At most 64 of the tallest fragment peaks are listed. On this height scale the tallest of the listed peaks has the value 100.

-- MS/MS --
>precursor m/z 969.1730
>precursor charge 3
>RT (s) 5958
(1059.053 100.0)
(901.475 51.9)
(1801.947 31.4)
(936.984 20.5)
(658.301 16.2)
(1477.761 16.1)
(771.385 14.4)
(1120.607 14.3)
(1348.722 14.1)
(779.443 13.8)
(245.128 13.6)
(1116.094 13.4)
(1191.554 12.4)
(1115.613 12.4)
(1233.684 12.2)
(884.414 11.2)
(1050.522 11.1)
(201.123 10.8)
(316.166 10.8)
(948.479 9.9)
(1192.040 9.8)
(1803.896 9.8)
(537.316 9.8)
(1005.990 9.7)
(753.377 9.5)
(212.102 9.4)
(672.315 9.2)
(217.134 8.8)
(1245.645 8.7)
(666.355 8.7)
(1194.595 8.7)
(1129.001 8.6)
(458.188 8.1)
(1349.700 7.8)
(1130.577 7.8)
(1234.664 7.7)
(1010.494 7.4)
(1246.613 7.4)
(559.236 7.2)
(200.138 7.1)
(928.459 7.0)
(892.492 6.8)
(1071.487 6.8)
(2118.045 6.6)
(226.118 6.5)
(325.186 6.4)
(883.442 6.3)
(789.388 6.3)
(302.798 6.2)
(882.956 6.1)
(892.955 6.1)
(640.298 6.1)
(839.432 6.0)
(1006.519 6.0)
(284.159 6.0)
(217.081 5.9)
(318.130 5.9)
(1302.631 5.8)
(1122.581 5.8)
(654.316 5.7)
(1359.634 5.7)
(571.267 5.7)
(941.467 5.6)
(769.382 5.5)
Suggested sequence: VTTDTGTIPFAPNLEDINNILESKFR (fairly high)
Modifications: none | Molecular formula: C129H205N33O43 | Calculated monoisotopic mass: 2904.4869 Da | Precursor mass error: +3.5 ppm | Precursor neutral mass: 2904.497 Da
Explained peaks: 1059.053 y18++, 901.475 y15++, 1801.947 y15, 936.984 y16++, 658.301 b7-H2O, 1477.761 y12, 771.385 b8-H2O, 1120.607 y9, 1348.722 y11, 779.443 y6, 245.128 int PF, 1115.613 y19++, 1233.684 y10, 1050.522 y18-NH3++, 201.123 b2, 316.166 int PFA, 537.316 y4, 212.102 int PN, 217.134 y3-NH3++, 666.355 y5, 325.186 int PNL, 789.388 b8, 892.955 y15-NH3++, 284.159 b3-H2O, 217.081 int TD, 318.130 int TTD

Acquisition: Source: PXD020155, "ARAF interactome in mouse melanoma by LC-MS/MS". Taxon: Mus musculus. The study asks which proteins bind ARAF in NRAS-mutated mouse melanoma cells. Endogenous ARAF was immunoprecipitated from ARAF-only cells (BRAF and CRAF double knockout, 5 replicates) and from control cells with shRNA knockdown of ARAF (4 replicates). The immune complexes were compared by label-free quantitative LC-MS/MS. Conditions of this sample: strain: NRAS-mutated mouse melanoma cells; material: cultured melanoma cells; medium: HAM F-12 with 10% fetal bovine serum; extract: anti-ARAF immunoprecipitation, on-bead tryptic digest. Enzyme: trypsin. Fragmentation was carried out by HCD, with Q Exactive HF-X as the instrument.